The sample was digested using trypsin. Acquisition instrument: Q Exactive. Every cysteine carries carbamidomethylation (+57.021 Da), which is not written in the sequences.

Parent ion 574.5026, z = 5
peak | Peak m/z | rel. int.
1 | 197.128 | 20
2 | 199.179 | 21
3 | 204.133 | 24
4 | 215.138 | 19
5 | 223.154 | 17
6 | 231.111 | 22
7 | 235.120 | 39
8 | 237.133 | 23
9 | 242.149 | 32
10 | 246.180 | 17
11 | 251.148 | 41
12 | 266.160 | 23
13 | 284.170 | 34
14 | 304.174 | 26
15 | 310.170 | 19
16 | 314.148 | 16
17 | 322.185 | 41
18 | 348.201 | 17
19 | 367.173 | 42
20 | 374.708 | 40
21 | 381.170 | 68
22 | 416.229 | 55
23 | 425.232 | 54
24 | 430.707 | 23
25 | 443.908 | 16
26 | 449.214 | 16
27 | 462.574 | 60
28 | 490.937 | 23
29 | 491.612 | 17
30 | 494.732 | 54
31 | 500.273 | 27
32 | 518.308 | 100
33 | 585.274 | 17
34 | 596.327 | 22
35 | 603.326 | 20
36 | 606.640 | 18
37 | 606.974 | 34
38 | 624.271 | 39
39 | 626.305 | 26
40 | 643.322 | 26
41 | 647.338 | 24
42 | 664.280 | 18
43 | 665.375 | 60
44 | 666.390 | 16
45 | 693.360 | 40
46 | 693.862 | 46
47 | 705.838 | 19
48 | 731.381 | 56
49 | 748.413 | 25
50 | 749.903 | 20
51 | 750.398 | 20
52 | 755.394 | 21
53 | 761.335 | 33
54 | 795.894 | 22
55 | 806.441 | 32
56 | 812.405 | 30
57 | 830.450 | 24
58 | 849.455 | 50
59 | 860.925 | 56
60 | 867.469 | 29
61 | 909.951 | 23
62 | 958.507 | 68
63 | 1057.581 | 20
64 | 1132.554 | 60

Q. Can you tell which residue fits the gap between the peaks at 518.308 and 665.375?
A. Between the peaks lies a gap of 147.067, matching phenylalanine (F), for which the residue mass is 147.068.

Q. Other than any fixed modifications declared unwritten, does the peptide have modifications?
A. No.

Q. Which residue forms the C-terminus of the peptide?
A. That is lysine (K).

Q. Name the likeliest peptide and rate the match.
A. HLAPVFTTLAPPDGWAHVGAVGAGHYVK
Confidence in the match: 99%
Not ruled out: none found

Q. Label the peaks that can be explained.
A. b5+ 518.31, y10+ 958.51, b6+ 665.38, y17++ 860.93, y7+ 731.38, b8-H2O++ 425.23, b8-H2O+ 849.46, b3+ 322.19, b2+ 251.15, b7-H2O++ 374.71, y18+++ iso1 606.97, y16++ 812.41, b8+ 867.47, b3-H2O+ 304.17, b7-H2O+ 748.41, y8+ 830.45, y5+ 603.33, y11+ 1057.58, y18+++ 606.64, internal-PDGWAH 664.28, a2+ 223.15, y2+ 246.18

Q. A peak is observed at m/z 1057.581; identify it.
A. The peak at m/z 1057.581 is y11+: the last 11 residues (VGAVGAGHYVK), charge 1+.

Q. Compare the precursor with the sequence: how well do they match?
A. Theory gives m/z 574.5047; the error is then -3.7 ppm.